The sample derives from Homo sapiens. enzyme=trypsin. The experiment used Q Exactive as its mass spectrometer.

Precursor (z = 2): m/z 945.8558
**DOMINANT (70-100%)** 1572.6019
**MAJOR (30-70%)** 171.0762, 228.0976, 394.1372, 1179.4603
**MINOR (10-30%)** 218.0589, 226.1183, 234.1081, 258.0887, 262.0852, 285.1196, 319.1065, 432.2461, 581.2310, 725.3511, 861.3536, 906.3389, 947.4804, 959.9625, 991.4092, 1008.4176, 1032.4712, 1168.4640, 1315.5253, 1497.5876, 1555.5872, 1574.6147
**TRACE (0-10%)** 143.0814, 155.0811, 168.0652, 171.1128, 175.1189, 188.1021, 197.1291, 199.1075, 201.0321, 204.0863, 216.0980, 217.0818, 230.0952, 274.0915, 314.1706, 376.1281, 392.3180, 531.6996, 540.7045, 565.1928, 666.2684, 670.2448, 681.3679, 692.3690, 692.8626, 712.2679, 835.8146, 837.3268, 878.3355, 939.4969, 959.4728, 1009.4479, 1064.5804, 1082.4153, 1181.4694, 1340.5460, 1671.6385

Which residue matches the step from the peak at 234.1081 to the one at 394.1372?
Gap of 160.0291 observed, consistent with residue mass 160.0306 for cysteine (C) with carbamidomethylation.

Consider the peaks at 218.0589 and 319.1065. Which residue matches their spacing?
The step is 101.0476; threonine (T) has residue mass 101.0477 and matches it.

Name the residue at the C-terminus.
N, asparagine.

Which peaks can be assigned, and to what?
[(234.1081, "y2"), (394.1372, "y3"), (861.3536, "y8"), (1008.4176, "y9"), (1315.5253, "y11"), (1572.6019, "y13"), (837.3268, "y14++"), (218.0589, "b2"), (319.1065, "b3"), (216.0980, "y2-H2O"), (217.0818, "y2-NH3"), (376.1281, "y3-H2O"), (1555.5872, "y13-NH3"), (565.1928, "internal PC(cam)FC(cam)")]

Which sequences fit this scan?
GC(cam)TPC(cam)FC(cam)FGHSSVC(cam)TN
Confidence: very strong